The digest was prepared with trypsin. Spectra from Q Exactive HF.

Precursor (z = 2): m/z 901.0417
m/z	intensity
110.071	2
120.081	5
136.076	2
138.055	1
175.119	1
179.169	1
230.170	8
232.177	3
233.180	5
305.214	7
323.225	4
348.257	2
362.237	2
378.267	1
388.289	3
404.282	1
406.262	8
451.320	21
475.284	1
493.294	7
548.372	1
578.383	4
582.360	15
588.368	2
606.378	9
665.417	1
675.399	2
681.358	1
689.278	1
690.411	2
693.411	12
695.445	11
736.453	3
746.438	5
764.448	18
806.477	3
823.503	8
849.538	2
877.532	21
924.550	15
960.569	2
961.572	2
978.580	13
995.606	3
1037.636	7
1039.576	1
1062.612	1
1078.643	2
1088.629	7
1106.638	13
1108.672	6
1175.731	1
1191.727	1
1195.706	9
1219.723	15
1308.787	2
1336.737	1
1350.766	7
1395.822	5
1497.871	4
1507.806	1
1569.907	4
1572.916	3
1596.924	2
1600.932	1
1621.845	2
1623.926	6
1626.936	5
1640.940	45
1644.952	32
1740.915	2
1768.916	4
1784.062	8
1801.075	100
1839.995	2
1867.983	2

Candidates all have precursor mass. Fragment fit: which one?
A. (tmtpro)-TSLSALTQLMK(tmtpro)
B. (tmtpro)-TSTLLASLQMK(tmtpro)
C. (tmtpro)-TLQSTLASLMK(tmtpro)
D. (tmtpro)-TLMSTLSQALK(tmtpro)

(A)

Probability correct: 99%
Matched peaks: {"1801.075": "parent", "451.320": "y1", "877.532": "b6", "764.448": "b5", "924.550": "y5", "582.360": "y2", "1219.723": "b9", "978.580": "b7", "1106.638": "b8", "693.411": "b4", "695.445": "y3", "606.378": "b3", "1195.706": "y8", "406.262": "b1", "823.503": "y4", "305.214": "whole tag", "1350.766": "b10", "1037.636": "y6", "493.294": "b2", "1088.629": "b8-H2O", "1108.672": "y7", "1395.822": "y10", "746.438": "b5-H2O", "578.383": "a3", "806.477": "y4-NH3", "736.453": "a5", "1308.787": "y9", "849.538": "a6", "675.399": "b4-H2O", "588.368": "b3-H2O", "1078.643": "a8", "961.572": "b7-H2O 13C", "960.569": "b7-H2O", "378.267": "a1", "475.284": "b2-H2O", "1191.727": "a9", "665.417": "a4"}